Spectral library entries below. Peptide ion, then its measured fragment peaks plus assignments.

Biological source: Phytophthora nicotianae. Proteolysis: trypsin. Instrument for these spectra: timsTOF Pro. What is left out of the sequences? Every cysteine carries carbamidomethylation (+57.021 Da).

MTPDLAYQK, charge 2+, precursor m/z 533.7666
205.10=1 = a2
307.15=1
314.14=1 = int. TPD
316.13=2
326.17=2 = int. PDL
358.17=1
388.24=2
397.21=2 = int. PDLA
404.17=2
418.23=5
432.70=1
438.24=2 = y3
455.24=1
459.23=3
473.74=2
479.73=1
489.26=1
503.23=4
504.31=1
509.27=6 = y4
513.21=1
516.18=1
525.28=1
538.26=1
560.28=5
577.26=1
595.26=1
614.31=1
622.36=9 = y5
630.29=2
647.32=3
662.26=1
663.36=1
671.32=1
689.31=2
706.35=1
723.32=2
737.39=16 = y6
766.41=1
770.36=1
779.35=1
789.37=1
794.36=1
815.40=1
822.38=1
823.39=8
834.44=100 = y7
841.26=1
851.41=2
866.40=2
867.42=4
877.47=5
884.35=5
920.42=1 = b8
935.49=10 = y8
937.42=1
940.50=2
967.46=1
1050.52=6
1051.63=3
1067.48=6
ID confidence: almost certain